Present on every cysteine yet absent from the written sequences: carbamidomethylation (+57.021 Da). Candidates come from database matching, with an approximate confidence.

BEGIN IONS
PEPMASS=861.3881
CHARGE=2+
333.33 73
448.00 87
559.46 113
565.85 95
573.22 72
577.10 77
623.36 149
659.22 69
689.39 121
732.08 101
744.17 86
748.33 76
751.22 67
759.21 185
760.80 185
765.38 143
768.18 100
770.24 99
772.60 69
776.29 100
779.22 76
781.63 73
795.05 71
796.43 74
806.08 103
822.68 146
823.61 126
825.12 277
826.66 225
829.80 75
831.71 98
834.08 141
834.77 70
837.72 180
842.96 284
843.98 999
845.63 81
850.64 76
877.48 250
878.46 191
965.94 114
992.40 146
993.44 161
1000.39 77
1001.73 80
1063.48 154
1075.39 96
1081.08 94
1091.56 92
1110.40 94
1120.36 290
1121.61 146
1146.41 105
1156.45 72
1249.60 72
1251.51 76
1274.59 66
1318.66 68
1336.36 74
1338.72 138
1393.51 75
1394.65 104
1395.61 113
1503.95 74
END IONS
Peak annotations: 1120.36 [y10+]; 877.48 [y7+]; 1063.48 [y9+]; 992.40 [y8+]; 689.39 [y5+]; 1146.41 [b13+]; 776.29 [y6+]; 448.00 [y3+]; 1393.51 [y13+]; 1336.36 [y12+]; 1249.60 [y11+]; 659.22 [b8+]; 1318.66 [y12-H2O+]; 1274.59 [b14+]
Assignment: AIGSGSEGADTSLQEHY
Confidence in the match: near certain
Elemental formula: C71H108N20O30; Error: +4.4 ppm; Explained intensity: 20%; Bonds covered: 11 of 16; Source protein: Proteasome subunit alpha type (KP509_23G083800, A0A8T2S4W2); Protein's organism: Ceratopteris richardii; Precursor neutral mass: 1720.762 Da; Specificity: one end was not made by the enzyme; Order not shown by the fragments: A1-S4, E15-Y17

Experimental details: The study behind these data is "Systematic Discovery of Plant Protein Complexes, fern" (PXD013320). Species sampled: Ceratopteris richardii. Recorded for this sample: run type: fraction series; material: frond extract; extract: native extract, size exclusion chromatography. Protein cleavage by trypsin. Recorded on Orbitrap Fusion. Low-resolution MS/MS; allow 0.5 m/z on fragment masses.